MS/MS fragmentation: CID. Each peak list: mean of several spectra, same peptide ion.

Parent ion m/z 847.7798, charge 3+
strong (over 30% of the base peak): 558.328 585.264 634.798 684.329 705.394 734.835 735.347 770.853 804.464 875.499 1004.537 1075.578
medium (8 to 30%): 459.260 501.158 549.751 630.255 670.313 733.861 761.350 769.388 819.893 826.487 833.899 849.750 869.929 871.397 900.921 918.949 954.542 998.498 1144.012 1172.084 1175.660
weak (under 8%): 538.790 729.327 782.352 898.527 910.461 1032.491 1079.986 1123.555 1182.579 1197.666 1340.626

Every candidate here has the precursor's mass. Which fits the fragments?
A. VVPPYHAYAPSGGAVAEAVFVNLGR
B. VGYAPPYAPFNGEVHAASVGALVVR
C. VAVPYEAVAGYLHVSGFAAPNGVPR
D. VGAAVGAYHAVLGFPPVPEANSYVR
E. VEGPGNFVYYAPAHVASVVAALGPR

The peptide is VVPPYHAYAPSGGAVAEAVFVNLGR (A).

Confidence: very high
Marked peaks:
- 459.260: y4+
- 558.328: y5+
- 684.329: b14++
- 705.394: y6+
- 729.327: int(PPYHAY)
- 733.861: b15++
- 769.388: b16++
- 804.464: y7+
- 833.899: b17++
- 875.499: y8+
- 918.949: b19++
- 998.498: b9+
- 1004.537: y9+
- 1075.578: y10+
- 1123.555: y22++
- 1172.084: y23++
- 1182.579: b11+